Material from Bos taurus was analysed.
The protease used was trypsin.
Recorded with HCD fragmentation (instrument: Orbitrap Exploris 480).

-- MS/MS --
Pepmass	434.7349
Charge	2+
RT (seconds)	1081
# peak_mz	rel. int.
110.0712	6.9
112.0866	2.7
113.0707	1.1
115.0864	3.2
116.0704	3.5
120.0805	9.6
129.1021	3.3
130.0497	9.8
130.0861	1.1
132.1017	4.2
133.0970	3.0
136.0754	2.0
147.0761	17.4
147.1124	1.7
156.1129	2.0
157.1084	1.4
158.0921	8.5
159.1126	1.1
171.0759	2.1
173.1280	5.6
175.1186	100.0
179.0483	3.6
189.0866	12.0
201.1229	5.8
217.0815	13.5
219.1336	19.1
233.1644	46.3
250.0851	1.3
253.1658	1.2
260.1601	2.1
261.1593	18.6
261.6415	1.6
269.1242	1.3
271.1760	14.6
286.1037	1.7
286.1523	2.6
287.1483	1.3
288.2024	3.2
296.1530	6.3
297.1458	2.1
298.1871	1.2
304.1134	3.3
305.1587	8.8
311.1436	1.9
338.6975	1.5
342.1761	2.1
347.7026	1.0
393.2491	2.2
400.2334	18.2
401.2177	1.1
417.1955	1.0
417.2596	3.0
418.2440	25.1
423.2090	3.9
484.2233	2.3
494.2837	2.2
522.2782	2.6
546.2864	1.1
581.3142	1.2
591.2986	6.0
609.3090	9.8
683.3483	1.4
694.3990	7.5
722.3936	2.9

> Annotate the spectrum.
147.0761: y1; 260.1601: y2; 286.1523: b2; 423.2090: b3; 522.2782: b4; 261.6415: b4(2+); 609.3090: b5; 305.1587: b5(2+); 722.3936: b6; 130.0497: y1-NH3; 269.1242: b2-NH3; 591.2986: b5-H2O; 296.1530: b5-H2O(2+); 494.2837: a4; 581.3142: a5; 694.3990: a6; 110.0712: imm(H); 112.0866: imm(R-NH3)

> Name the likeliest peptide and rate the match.
ERHVSIQ [good]; or REHVSIQ [speculative]

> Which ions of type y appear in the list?
y1 and y2.